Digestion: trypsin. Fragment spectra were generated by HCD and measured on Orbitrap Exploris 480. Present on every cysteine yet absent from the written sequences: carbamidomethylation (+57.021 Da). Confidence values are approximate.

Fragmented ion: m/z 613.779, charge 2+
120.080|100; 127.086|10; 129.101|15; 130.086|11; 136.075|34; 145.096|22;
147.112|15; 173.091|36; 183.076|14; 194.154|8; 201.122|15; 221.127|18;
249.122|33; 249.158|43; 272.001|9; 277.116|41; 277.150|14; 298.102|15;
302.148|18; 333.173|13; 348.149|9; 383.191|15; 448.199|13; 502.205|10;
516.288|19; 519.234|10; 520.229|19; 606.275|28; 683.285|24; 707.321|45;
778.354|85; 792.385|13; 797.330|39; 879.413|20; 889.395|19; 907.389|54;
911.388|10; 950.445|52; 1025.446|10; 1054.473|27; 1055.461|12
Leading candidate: ATFEATSADADK
Estimated probability: 99%
Alternatives: n/a
Modified residues: none; Elemental formula: C51H79N13O22; Explained intensity: 62%; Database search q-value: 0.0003; Neutral mass: 1225.543 Da; Residues whose order the peaks leave open: A1-T2, A10-D11
Ions assigned: immonium F at 120.080, y1-H2O at 129.101, y1-NH3 at 130.086, a2 at 145.096, y1 at 147.112, b2 at 173.091, int(TF-CO) at 221.127, int(TF) at 249.122, int(FE) at 277.116, b3-H2O at 302.148, y3 at 333.173, y4 at 448.199, y5-NH3 at 502.205, y5 at 519.234, b5 at 520.229, y6 at 606.275, y7 at 707.321, y8 at 778.354, y9-H2O at 889.395, y9 at 907.389, y10 at 1054.473